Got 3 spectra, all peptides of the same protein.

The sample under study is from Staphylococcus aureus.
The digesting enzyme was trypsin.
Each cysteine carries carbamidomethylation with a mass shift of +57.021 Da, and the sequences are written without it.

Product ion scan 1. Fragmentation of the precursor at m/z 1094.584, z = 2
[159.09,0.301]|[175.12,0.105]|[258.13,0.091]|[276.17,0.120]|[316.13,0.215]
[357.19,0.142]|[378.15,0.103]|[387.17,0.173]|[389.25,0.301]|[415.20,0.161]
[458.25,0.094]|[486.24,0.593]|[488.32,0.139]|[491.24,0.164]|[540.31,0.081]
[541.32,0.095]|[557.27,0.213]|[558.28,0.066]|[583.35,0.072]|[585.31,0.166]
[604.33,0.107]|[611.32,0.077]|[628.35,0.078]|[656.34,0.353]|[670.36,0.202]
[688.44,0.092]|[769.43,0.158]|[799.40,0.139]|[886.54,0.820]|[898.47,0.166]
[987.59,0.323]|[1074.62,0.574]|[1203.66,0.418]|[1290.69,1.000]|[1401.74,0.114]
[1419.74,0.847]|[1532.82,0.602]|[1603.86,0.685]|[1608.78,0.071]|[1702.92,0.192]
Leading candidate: VAWEVALESESTPTSLVLTR (prob. 99%)
Assigned peaks: [(159.09, "imm(W)"), (175.12, "y(1)"), (258.13, "internal AW"), (276.17, "y(2)"), (316.13, "internal WE"), (357.19, "b(3)"), (387.17, "internal AWE"), (389.25, "y(3)"), (415.20, "internal WEV"), (486.24, "b(4)"), (488.32, "y(4)"), (585.31, "b(5)"), (628.35, "a(6)"), (656.34, "b(6)"), (688.44, "y(6)"), (769.43, "b(7)"), (886.54, "y(8)"), (898.47, "b(8)"), (987.59, "y(9)"), (1074.62, "y(10)"), (1203.66, "y(11)"), (1290.69, "y(12)"), (1419.74, "y(13)"), (1532.82, "y(14)"), (1603.86, "y(15)"), (1702.92, "y(16)")]

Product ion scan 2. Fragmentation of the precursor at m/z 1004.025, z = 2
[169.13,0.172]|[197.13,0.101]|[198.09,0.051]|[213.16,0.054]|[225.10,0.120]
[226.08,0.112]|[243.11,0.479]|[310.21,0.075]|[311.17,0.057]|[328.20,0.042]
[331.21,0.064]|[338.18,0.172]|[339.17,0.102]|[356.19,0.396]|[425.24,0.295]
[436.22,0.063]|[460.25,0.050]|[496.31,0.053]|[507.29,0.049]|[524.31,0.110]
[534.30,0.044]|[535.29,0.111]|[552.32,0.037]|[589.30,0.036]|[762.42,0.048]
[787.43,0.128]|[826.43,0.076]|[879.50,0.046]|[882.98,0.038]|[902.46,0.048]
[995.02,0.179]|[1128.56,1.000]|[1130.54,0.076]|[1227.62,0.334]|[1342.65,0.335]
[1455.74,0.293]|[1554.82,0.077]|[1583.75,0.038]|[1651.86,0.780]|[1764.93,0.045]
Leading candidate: QNLPVLDVPEDVVEEGVR (prob. 99%)
Assigned peaks: [(169.13, "internal PV-CO"), (197.13, "internal PV"), (213.16, "internal VL"), (225.10, "b(2)-H2O"), (226.08, "b(2)-NH3"), (243.11, "b(2)"), (310.21, "internal LPV"), (328.20, "a(3)"), (331.21, "y(3)"), (338.18, "b(3)-H2O"), (339.17, "b(3)-NH3"), (356.19, "b(3)"), (425.24, "internal PVLD"), (436.22, "b(4)-NH3"), (460.25, "y(4)"), (524.31, "internal PVLDV"), (534.30, "b(5)-H2O"), (535.29, "b(5)-NH3"), (552.32, "b(5)"), (589.30, "y(5)"), (762.42, "b(7)-H2O"), (787.43, "y(7)"), (826.43, "y(15)^2"), (879.50, "b(8)"), (882.98, "y(16)^2"), (902.46, "y(8)"), (995.02, "p-H2O^2"), (1128.56, "y(10)"), (1227.62, "y(11)"), (1342.65, "y(12)"), (1455.74, "y(13)"), (1554.82, "y(14)"), (1651.86, "y(15)"), (1764.93, "y(16)")]

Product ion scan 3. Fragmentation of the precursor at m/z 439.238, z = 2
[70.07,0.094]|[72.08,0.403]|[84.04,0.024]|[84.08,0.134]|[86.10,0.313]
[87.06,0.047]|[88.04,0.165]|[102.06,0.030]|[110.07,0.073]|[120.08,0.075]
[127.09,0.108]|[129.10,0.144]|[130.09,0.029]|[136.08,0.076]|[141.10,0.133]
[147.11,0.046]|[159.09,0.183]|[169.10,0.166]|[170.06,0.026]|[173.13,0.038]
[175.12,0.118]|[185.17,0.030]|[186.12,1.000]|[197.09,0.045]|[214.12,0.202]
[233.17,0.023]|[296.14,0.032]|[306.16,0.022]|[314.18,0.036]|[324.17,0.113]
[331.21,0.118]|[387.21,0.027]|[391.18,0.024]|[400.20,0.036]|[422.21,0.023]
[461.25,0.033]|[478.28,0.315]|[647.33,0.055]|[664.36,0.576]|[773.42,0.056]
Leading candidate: NVWFGVR (prob. 99%)
Assigned peaks: [(72.08, "imm(V)"), (87.06, "a(1)"), (120.08, "imm(F)"), (159.09, "imm(W)"), (175.12, "y(1)"), (186.12, "a(2)"), (197.09, "b(2)-NH3"), (214.12, "b(2)"), (314.18, "y(3)-NH3"), (324.17, "y(5)-NH3^2"), (331.21, "y(3)"), (391.18, "internal WFG"), (400.20, "b(3)"), (461.25, "y(4)-NH3"), (478.28, "y(4)"), (647.33, "y(5)-NH3"), (664.36, "y(5)")]

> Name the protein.
Transketolase (tkt, P66962).

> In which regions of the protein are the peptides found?
NVWFGVR (403-409), VAWEVALESESTPTSLVLTR (500-519), QNLPVLDVPEDVVEEGVR (520-537).

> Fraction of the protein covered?
Coverage 7% (45/662 residues).